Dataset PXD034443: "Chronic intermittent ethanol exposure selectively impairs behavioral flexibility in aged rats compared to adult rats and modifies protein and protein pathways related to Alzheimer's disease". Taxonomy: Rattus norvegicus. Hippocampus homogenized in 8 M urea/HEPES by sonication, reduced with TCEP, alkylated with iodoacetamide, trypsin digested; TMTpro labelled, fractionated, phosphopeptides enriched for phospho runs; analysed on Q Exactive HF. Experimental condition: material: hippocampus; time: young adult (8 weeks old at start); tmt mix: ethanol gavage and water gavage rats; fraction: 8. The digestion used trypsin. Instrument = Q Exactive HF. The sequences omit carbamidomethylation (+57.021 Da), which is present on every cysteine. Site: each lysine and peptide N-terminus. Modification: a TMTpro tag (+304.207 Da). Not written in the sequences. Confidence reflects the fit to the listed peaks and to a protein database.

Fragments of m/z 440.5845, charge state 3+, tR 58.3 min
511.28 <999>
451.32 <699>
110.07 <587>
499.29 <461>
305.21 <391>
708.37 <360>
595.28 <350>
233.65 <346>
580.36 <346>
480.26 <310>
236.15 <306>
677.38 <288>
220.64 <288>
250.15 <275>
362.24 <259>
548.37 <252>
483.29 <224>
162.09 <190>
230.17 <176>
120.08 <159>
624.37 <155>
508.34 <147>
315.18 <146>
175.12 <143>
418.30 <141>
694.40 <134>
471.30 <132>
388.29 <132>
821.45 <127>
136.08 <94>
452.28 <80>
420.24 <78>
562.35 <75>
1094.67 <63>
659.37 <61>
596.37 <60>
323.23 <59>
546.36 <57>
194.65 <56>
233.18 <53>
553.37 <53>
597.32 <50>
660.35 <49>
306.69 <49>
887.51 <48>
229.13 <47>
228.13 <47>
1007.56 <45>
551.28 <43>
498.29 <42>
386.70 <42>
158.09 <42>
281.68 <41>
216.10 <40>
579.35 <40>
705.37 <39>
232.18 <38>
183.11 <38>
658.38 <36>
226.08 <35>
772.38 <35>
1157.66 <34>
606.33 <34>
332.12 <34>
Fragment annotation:
m/z 175.12: y1
m/z 480.26: y4
m/z 595.28: y5
m/z 708.37: y6
m/z 821.45: y7
m/z 362.24: b1
m/z 499.29: b2
m/z 250.15: b2(2+)
m/z 306.69: b3(2+)
m/z 158.09: y1-NH3
m/z 229.13: y2-NH3
m/z 471.30: a2
m/z 110.07: immonium H
m/z 120.08: immonium F
m/z 305.21: tag ion
First choice: GHLLDSFAR, 0.99
Mods: only the fixed ones; Formula: C53[13C]7H95N15[15N]2O16; Calculated mass: 1318.7318 Da; Mass error: -0.1 ppm; Explained intensity: 36%; Species: Rattus norvegicus; Precursor neutral mass: 1318.732 Da